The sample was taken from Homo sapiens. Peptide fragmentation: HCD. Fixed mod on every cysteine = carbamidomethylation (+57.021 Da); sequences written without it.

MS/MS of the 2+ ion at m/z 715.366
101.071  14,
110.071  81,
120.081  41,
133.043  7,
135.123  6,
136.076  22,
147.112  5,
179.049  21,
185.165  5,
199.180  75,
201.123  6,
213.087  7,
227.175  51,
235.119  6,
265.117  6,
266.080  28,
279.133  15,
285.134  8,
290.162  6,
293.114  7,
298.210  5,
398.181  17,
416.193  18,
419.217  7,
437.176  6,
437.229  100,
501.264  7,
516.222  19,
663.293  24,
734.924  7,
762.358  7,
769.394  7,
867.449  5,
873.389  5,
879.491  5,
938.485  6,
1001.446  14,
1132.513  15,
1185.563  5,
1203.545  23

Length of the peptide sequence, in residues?
Number of residues: 12.

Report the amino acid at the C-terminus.
Cysteine (C)

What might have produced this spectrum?
* LLANQQVFHISC | secure

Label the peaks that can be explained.
y_1 = 179.049 | y_2 = 266.080 | y_4 = 516.222 | y_5 = 663.293 | y_6 = 762.358 | y_9 = 1132.513 | y_10 = 1203.545 | b_2 = 227.175 | b_3 = 298.210 | y_7-17 = 873.389 | y_8-17 = 1001.446 | y_10-18 = 1185.563 | a_2 = 199.180 | int IS = 201.123 | int FH = 285.134 | imm(Q) = 101.071 | imm(H) = 110.071 | imm(F) = 120.081 | imm(C(cam)) = 133.043

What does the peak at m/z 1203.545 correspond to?
The annotation at m/z 1203.545 is y_10, which stands for the last 10 residues (ANQQVFHISC), charge 1+.